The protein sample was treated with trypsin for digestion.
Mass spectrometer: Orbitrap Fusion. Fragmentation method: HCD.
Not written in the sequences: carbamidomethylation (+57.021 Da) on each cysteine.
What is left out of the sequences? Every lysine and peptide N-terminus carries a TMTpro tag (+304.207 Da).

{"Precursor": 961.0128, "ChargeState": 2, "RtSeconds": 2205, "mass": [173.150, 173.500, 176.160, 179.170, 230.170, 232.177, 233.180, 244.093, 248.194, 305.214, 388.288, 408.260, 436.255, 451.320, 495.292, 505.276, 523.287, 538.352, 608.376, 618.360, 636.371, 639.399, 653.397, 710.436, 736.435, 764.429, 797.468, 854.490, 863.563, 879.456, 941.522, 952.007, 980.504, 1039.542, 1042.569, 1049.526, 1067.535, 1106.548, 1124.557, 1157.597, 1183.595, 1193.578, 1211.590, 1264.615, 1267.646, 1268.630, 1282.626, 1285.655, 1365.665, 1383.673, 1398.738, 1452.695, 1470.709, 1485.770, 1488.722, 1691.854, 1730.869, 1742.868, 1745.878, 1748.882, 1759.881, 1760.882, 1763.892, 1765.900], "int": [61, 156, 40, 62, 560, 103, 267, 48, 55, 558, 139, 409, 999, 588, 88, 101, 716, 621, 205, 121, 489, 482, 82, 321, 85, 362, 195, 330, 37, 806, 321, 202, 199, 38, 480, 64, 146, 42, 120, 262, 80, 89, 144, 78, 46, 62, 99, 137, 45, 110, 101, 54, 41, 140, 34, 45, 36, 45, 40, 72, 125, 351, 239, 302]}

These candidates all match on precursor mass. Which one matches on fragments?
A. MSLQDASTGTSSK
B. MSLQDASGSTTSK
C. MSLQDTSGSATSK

C, sequence MSLQDTSGSATSK. Counting the matched b and y ions gives 14 for A, 16 for B and 24 for C.

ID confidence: 99%
Annotated peaks: int QD (244.093) | cleaved tag (305.214) | a1 (408.260) | b1 (436.255) | y1 (451.320) | a2 (495.292) | b2-H2O (505.276) | b2 (523.287) | y2 (538.352) | a3 (608.376) | b3-H2O (618.360) | b3 (636.371) | y3 (639.399) | y4 (710.436) | a4 (736.435) | b4 (764.429) | y5 (797.468) | y6 (854.490) | b5 (879.456) | y7 (941.522) | parent-H2O^2+ (952.007) | b6 (980.504) | a7 (1039.542) | y8 (1042.569) | b7-H2O (1049.526) | b7 (1067.535) | b8-H2O (1106.548) | b8 (1124.557) | y9 (1157.597) | a9 (1183.595) | b9-H2O (1193.578) | b9 (1211.590) | b10-H2O (1264.615) | y10-H2O (1267.646) | y10-NH3 (1268.630) | b10 (1282.626) | y10 (1285.655) | b11-H2O (1365.665) | b11 (1383.673) | y11 (1398.738) | b12-H2O (1452.695) | b12 (1470.709) | y12 (1485.770)